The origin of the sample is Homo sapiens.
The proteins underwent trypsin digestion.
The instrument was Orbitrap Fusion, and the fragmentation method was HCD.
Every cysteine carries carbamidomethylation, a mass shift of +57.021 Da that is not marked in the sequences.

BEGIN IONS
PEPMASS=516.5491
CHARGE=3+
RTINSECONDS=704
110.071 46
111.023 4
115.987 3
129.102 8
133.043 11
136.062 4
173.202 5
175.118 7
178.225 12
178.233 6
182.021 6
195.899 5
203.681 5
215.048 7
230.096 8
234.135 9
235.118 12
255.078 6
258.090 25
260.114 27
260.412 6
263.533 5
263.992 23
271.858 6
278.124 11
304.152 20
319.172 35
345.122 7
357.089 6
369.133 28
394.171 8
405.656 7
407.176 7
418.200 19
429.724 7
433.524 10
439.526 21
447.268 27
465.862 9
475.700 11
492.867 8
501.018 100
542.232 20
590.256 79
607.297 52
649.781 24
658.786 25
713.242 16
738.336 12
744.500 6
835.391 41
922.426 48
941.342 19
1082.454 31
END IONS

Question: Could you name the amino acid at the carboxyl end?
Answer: R, that is, arginine.

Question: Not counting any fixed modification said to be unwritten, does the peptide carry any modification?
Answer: No modification to report.

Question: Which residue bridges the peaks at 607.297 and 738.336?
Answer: Gap 131.039: methionine (M), residue mass 131.040.

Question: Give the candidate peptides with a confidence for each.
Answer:
  ACHPCSPMCKGSR (high)

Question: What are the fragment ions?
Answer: [(590.26, "y10^2"), (607.30, "y5"), (922.43, "y8"), (110.07, "H immonium"), (835.39, "y7"), (319.17, "y3"), (1082.45, "y9"), (369.13, "b3"), (447.27, "y4"), (658.79, "y11^2"), (258.09, "PC internal"), (649.78, "y11-18^2"), (439.53, "y11^3"), (304.15, "y5^2"), (941.34, "b8"), (418.20, "y7^2"), (713.24, "b6"), (235.12, "HP internal"), (738.34, "y6"), (133.04, "C(cam) immonium"), (230.10, "PC-28 internal"), (492.87, "y12^3"), (175.12, "y1"), (345.12, "PCS internal"), (405.66, "b7^2")]